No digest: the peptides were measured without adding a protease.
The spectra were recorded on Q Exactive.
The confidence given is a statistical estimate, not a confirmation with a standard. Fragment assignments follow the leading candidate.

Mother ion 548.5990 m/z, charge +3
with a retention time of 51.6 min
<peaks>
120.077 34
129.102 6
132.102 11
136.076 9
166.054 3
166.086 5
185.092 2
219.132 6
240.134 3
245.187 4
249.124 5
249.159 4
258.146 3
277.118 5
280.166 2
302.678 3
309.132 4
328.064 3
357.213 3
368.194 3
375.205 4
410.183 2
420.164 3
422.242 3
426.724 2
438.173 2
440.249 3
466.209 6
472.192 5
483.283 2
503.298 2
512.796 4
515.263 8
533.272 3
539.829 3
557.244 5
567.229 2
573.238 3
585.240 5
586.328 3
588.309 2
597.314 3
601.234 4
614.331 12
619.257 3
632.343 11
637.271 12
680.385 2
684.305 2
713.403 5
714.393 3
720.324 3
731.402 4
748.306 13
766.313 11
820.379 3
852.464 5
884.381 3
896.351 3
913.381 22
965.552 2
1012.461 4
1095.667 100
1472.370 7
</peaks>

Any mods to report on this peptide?
Modifications to report: none.

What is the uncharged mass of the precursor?
Mass (neutral) 1642.775 Da, computed as (m/z − 1.00728) × 3.

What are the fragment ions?
166.09 is y_1 | 466.21 is y_3 | 637.27 is y_5 | 766.31 is y_6 | 913.38 is y_7 | 1012.46 is y_8 | 258.15 is b_2 | 533.27 is b_4 | 632.34 is b_5 | 731.40 is b_6 | 748.31 is y_6-H2O | 896.35 is y_7-NH3 | 240.13 is b_2-H2O | 368.19 is b_3-H2O | 185.09 is b_3-NH3^2 | 515.26 is b_4-H2O | 614.33 is b_5-H2O | 713.40 is b_6-H2O | 714.39 is b_6-NH3 | 309.13 is internal GNH | 375.21 is internal QFV | 438.17 is internal EGNH | 472.19 is internal GNHY | 503.30 is internal KQFV | 136.08 is imm Y

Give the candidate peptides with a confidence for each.
EKQFVVFEGNHYF (firm, 99%)

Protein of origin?
Dolichyl-diphosphooligosaccharide--protein glycosyltransferase subunit 1 (RPN1, P04843), residues 150 to 162.